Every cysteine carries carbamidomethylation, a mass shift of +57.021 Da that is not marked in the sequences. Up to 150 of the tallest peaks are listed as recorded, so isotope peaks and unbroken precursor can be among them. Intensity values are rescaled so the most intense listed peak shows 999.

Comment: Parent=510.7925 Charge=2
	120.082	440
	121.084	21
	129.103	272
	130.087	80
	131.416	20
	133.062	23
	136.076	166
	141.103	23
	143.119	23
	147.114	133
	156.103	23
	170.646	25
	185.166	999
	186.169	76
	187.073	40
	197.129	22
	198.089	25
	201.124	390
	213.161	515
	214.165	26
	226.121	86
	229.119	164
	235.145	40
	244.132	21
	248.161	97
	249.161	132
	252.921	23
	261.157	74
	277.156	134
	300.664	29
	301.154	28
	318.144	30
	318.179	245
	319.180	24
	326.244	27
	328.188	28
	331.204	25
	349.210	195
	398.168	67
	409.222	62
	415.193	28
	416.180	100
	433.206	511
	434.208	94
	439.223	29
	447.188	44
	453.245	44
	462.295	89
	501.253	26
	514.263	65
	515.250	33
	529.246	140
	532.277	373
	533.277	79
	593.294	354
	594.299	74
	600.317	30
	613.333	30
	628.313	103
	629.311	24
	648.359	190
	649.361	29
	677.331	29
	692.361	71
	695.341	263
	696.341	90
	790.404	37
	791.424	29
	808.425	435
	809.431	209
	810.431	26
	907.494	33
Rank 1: LVLYVN[Deamidated]GNK (0.99)
Monoisotopic mass: 1019.5651 Da | Mass error: +5.2 ppm | Matched intensity: 61% | Backbone bonds with an ion: 8 of 8 | Precursor neutral mass: 1019.570 Da | Residues whose order the peaks leave open: none
Ion assignments:
- 147.11: y1
- 261.16: y2
- 318.18: y3
- 433.21: y4
- 532.28: y5
- 695.34: y6
- 808.43: y7
- 907.49: y8
- 213.16: b2
- 326.24: b3
- 129.10: y1-H2O
- 130.09: y1-NH3
- 244.13: y2-NH3
- 301.15: y3-NH3
- 415.19: y4-H2O
- 416.18: y4-NH3
- 515.25: y5-NH3
- 185.17: a2
- 249.16: internal-LY-CO
- 277.16: internal-LY
- 136.08: Imm-Y
- 186.17: a2 isotope
- 214.17: b2 isotope
- 319.18: y3 isotope
- 434.21: y4 isotope
- 533.28: y5 isotope
- 696.34: y6 isotope
- 809.43: y7 isotope
- 810.43: y7 2nd isotope

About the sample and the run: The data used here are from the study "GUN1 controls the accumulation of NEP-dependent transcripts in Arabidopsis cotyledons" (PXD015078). Species of origin: Arabidopsis thaliana. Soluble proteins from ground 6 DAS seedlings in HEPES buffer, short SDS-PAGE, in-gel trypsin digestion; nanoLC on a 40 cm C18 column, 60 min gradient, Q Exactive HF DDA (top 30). The protease here was trypsin.